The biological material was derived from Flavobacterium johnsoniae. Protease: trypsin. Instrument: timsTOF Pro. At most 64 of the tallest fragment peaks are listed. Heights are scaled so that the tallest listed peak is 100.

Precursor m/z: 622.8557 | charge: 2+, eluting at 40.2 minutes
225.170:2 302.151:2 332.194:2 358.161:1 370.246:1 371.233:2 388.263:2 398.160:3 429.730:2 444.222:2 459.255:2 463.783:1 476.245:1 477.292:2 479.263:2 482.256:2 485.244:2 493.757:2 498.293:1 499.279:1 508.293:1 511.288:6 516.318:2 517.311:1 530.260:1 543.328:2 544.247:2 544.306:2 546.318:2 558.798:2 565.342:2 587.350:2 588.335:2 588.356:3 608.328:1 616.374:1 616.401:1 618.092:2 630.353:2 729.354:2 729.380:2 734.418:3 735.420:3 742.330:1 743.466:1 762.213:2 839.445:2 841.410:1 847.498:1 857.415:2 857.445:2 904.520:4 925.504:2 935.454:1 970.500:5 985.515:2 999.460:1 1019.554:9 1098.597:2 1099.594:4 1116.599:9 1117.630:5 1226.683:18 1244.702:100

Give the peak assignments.
388.26 is y3, 516.32 is y4, 587.35 is y5, 734.42 is y6, 847.50 is y7, 904.52 is y8, 1019.55 is y9, 1116.60 is y10, 558.80 is y10 2+, 511.29 is b5, 729.38 is b7, 857.45 is b8, 985.52 is b9, 1098.60 is b10, 370.25 is y3-H2O, 371.23 is y3-NH3, 499.28 is y4-NH3, 1099.59 is y10-NH3, 839.45 is b8-H2O, 1244.70 is precursor, 332.19 is int LFA, 530.26 is int PDGLF

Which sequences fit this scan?
KPDGLFAQQLK
Probability: 0.99
Alternative assignments: nothing close

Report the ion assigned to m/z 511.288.
Peak m/z 511.288 -> b5: the first 5 residues (KPDGL), charge 1+.

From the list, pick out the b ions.
b5, b7, b8, b9 and b10.

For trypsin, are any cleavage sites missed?
Zero.